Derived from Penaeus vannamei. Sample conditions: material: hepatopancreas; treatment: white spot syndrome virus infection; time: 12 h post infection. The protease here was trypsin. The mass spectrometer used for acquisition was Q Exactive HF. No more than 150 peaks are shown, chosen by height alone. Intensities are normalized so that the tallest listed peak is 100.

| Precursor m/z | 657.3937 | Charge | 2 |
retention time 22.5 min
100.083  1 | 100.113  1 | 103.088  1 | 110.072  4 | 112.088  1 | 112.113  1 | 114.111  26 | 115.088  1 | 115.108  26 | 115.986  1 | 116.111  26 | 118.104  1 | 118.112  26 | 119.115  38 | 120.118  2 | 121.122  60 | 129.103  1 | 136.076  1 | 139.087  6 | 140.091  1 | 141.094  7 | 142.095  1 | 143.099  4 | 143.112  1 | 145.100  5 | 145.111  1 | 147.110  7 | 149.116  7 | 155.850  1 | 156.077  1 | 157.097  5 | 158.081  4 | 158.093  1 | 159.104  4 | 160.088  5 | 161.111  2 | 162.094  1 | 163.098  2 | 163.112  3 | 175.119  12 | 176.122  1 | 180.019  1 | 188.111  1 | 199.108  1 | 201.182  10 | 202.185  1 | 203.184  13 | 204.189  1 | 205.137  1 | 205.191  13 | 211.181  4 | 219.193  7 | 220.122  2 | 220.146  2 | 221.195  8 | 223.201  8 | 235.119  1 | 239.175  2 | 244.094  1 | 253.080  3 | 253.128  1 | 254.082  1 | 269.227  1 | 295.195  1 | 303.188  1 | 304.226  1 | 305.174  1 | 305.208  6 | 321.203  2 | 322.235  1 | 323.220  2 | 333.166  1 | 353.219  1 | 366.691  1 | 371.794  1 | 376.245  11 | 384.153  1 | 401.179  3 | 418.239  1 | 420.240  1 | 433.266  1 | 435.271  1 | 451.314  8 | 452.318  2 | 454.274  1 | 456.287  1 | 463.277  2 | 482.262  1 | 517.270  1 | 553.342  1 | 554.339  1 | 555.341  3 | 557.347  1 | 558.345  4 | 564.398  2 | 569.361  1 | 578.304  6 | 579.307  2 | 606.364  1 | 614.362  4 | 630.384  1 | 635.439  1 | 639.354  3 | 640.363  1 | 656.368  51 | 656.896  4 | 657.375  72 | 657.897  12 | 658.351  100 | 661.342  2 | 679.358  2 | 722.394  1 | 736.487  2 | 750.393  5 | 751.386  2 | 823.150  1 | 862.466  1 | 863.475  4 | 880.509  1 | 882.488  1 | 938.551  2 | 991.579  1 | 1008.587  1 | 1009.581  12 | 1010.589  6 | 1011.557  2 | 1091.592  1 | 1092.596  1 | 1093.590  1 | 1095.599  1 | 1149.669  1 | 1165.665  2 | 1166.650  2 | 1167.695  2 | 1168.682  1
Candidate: (itraq8)-ASDTALK(itraq8)
Conf.: 99%
Modified residues: an iTRAQ 8-plex tag on the N-terminus and an iTRAQ 8-plex tag on K7 | Precursor mass error: -6.3 ppm | Share of listed intensity explained: 34% | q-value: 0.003 | Neutral mass: 1312.773 Da | Order taken from the database: none
Fragment matches: 114.111 = reporter, 115.108 = reporter, 116.111 = reporter, 118.104 = reporter, 118.112 = reporter, 119.115 = reporter, 120.118 = reporter, 121.122 = reporter, 376.245 = b(1), 451.314 = y(1), 452.318 = y(1) M+1, 463.277 = b(2), 564.398 = y(2), 578.304 = b(3), 579.307 = b(3) M+1, 635.439 = y(3), 661.342 = b(4)-H2O, 679.358 = b(4), 722.394 = a(5), 736.487 = y(4), 750.393 = b(5), 863.475 = b(6), 938.551 = y(6)